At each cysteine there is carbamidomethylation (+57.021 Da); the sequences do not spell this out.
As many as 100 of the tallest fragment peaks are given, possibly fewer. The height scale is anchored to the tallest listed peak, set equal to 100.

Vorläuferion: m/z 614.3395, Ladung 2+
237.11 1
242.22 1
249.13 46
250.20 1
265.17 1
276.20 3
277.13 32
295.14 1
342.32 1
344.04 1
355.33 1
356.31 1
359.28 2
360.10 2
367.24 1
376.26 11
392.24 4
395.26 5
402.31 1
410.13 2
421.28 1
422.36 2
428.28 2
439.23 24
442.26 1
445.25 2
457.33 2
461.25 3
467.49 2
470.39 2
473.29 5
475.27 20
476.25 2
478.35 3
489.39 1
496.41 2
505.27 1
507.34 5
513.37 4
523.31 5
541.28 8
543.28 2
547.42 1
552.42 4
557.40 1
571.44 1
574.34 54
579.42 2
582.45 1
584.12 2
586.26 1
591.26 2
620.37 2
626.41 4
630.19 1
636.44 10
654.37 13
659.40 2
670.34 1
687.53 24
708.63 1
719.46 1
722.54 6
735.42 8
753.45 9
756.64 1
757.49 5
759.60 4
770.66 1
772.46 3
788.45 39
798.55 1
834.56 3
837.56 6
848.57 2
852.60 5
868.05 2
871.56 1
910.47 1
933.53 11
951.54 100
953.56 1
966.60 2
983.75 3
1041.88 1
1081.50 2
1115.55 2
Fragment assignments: 249.13 a2; 277.13 b2; 376.26 y3; 457.33 y4-18; 475.27 y4; 513.37 a4; 523.31 b4-18; 541.28 b4; 574.34 y5; 626.41 a5; 636.44 b5-18; 654.37 b5; 687.53 y6; 735.42 b6-18; 753.45 b6; 788.45 y7; 834.56 b7-18; 852.60 b7; 933.53 y8-18; 951.54 y8
Interpretation: YLYTLVVNDK 99%
PTMs: none; Molecular formula: C58H90N12O17; Explained intensity: 71%; Cleavages seen: 6 of 9; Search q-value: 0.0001; Order not fixed by the main ion series: Y1-L2, N8-K10

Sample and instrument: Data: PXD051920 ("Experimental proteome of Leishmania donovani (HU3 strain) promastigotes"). The sample originates from Leishmania donovani. Sample conditions: strain: HU3; material: promastigote cells; time: mid-logarithmic growth phase; medium: RPMI with 10% fetal bovine serum and hemin. Proteins were digested with trypsin. Acquisition was done on LTQ Orbitrap Velos. Fragments were measured at unit resolution, so match them within 0.5 m/z.